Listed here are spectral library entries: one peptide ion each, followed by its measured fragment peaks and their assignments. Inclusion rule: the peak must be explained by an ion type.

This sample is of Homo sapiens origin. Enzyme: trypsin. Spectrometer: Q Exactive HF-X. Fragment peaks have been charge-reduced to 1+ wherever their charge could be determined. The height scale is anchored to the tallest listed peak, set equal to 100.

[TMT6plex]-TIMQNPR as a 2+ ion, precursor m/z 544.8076
Mz=101.071, ab=3, ann=Q immonium
Mz=104.053, ab=2, ann=M immonium
Mz=112.087, ab=4, ann=R-NH3 immonium
Mz=158.092, ab=5, ann=y1-NH3
Mz=175.119, ab=16, ann=y1
Mz=230.170, ab=18, ann=whole tag
Mz=255.145, ab=22, ann=y2-NH3
Mz=272.172, ab=12, ann=y2
Mz=303.223, ab=3, ann=a1
Mz=331.218, ab=12, ann=b1
Mz=369.188, ab=5, ann=y3-NH3
Mz=386.214, ab=1, ann=y3
Mz=416.307, ab=2, ann=a2
Mz=444.302, ab=11, ann=b2
Mz=514.274, ab=2, ann=y4
Mz=547.345, ab=1, ann=a3
Mz=575.343, ab=13, ann=b3
Mz=645.314, ab=4, ann=y5
Mz=675.405, ab=3, ann=a4
Mz=703.402, ab=12, ann=b4
Mz=758.397, ab=7, ann=y6
Mz=789.450, ab=3, ann=a5
Mz=817.444, ab=10, ann=b5
Mz=1088.605, ab=100, ann=prec
Confidence: very high, 99%